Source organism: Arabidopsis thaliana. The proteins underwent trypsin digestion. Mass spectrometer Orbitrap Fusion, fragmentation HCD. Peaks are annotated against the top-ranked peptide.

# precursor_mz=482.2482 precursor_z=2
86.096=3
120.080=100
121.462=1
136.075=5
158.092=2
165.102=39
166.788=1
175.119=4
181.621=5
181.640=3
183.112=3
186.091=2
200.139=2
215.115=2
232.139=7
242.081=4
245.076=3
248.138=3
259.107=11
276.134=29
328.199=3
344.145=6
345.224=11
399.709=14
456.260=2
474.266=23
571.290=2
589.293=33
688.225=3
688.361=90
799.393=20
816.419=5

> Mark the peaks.
86.096,imm L/I
120.080,imm F
158.092,y1-NH3
175.119,y1
215.115,y2-NH3
232.139,y2
245.076,DE internal
248.138,a2
259.107,b2-NH3
276.134,b2
328.199,y3-NH3
344.145,VDE internal
345.224,y3
399.709,y7-H2O++
456.260,y4-H2O
474.266,y4
589.293,y5
688.361,y6
799.393,y7-NH3
816.419,y7

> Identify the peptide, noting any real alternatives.
FQVDEIGR
P(correct): 99%

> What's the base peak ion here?
What appears at m/z 120.080 is imm F, namely the immonium ion of phenylalanine.

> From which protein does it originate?
ATP synthase subunit alpha, mitochondrial (ATPA, P92549), residues 25 to 32; the same sequence is also encoded elsewhere (other genes: 5).

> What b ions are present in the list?
b2.

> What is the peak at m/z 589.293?
m/z: 589.293 | Ion: y5 | Description: the last 5 residues (DEIGR), charge 1+